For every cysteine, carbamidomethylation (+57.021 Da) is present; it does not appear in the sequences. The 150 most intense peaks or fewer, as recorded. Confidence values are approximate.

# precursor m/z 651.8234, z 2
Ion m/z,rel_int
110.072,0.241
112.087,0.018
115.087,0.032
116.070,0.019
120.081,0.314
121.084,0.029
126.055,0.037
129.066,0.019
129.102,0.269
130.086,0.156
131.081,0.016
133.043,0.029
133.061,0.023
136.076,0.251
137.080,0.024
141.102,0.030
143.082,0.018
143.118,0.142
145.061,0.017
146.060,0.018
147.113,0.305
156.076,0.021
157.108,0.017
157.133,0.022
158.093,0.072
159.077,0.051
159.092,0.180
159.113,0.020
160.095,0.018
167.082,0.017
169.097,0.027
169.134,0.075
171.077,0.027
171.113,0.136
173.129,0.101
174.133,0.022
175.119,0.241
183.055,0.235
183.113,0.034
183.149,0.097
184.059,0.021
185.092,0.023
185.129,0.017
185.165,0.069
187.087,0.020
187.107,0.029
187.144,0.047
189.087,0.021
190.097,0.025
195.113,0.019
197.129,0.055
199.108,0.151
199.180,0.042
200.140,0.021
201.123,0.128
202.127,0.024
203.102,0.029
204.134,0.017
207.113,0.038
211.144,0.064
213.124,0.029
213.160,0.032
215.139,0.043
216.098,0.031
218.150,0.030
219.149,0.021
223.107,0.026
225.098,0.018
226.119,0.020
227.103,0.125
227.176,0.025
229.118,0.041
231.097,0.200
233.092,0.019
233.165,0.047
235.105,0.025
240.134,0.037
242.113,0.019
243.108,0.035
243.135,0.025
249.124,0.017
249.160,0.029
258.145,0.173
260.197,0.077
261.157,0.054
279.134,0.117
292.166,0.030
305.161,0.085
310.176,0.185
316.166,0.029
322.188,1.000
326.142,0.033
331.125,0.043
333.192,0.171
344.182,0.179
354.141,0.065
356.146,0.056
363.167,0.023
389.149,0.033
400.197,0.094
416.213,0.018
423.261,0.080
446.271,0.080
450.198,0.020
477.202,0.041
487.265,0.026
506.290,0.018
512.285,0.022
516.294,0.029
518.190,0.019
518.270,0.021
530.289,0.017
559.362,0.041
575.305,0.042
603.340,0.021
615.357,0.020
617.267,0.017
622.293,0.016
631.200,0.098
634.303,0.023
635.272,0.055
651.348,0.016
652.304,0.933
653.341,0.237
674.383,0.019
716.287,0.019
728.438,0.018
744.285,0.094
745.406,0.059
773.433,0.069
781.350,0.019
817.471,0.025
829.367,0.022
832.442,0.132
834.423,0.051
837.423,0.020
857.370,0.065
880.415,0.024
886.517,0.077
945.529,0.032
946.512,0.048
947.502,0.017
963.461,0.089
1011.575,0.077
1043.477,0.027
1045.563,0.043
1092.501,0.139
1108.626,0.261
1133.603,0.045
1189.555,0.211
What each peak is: y_1-H2O (129.102); y_1-NH3 (130.086); immonium C(cam) (133.043); y_1 (147.113); immonium W (159.092); immonium W iso1 (160.095); a_2 (183.149); b_2 (211.144); y_2-NH3 (316.166); y_2 (333.192); y_4 (559.362); y_5 (674.383); a_6 (716.287); b_6 (744.285); y_6 (834.423); b_7 (857.370); y_7 (963.461); y_8 (1092.501); y_9 (1189.555)
Candidate: IPEECDILWK, 0.99
Modifications: only the fixed ones | Bond coverage: 9 of 9 | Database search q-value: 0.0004 | From protein: Alkylated DNA repair protein alkB homolog 8 (LOC118263392, A0A9R0F4A7) | Precursor neutral mass: 1301.632 Da | Order not fixed by the main ion series: none

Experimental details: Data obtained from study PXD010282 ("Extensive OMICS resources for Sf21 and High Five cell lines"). Organisms in this study: Spodoptera frugiperda and Trichoplusia ni. Conditions of this sample: strain: Sf21; material: cells; extract: tryptic peptides, high pH reversed-phase prefractionated; method: MaxQuant Andromeda peak list, HCD FTMS. enzyme=trypsin. The software merged each recognised isotope cluster into one peak at charge 1.